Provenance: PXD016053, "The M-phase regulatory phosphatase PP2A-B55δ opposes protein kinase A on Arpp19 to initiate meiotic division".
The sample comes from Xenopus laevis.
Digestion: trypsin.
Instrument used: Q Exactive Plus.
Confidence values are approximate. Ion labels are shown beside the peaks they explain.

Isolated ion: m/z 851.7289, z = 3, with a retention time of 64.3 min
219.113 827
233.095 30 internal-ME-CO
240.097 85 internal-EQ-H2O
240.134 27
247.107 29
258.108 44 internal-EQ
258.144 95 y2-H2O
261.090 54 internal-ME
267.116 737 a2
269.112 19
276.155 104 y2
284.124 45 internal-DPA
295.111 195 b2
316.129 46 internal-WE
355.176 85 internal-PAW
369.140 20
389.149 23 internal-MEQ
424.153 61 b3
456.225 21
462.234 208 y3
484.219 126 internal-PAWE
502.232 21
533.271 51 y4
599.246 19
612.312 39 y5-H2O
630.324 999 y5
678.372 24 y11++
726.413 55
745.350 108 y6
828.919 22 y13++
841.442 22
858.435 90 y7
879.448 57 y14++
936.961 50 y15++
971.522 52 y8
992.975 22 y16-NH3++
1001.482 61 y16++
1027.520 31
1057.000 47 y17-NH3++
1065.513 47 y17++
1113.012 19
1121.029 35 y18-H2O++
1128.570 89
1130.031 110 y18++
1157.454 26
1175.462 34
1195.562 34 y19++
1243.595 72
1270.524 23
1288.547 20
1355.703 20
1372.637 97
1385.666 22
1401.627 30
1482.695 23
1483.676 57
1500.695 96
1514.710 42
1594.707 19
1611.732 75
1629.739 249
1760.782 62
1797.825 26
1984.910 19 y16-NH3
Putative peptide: YMEQEDTWDRDLLLDPAWEK
Estimated confidence: 99%
Molecular formula: C114H165N27O38S; Calculated mass: 2552.1530 Da; Observed mass: 2552.165 Da; Stretches of unproven order: W8-D9, R10-L12, E19-K20